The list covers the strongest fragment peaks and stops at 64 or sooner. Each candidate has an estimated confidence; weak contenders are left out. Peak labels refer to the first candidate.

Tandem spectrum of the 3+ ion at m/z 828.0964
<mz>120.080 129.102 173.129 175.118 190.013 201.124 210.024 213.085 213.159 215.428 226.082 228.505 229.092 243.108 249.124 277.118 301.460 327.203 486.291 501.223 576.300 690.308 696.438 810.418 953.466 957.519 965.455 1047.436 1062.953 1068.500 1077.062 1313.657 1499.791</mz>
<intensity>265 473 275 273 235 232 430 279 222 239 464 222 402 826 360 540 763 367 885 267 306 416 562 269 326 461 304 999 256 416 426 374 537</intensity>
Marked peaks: {"175.118": "y1", "696.438": "y6", "957.519": "y9", "1499.791": "y15", "1077.062": "y21²⁺", "243.108": "b2", "576.300": "b11²⁺", "226.082": "b2-NH3", "965.455": "b9-H2O"}
Peptide matches:
1) NQSPAEVEKPASSSLSSSPPLLTR 90%
Formula: C105H176N30O39
Calculated mass: 2481.2711 Da
Precursor mass error: -1.5 ppm
Intensity explained: 30%
Order taken from the database: N1-Q2, P4-K9, P10-A11, S12-L15, P19-T23

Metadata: Species of origin: Sus scrofa domesticus. Cleavage enzyme: trypsin. How were the spectra acquired? On Q Exactive HF, using HCD.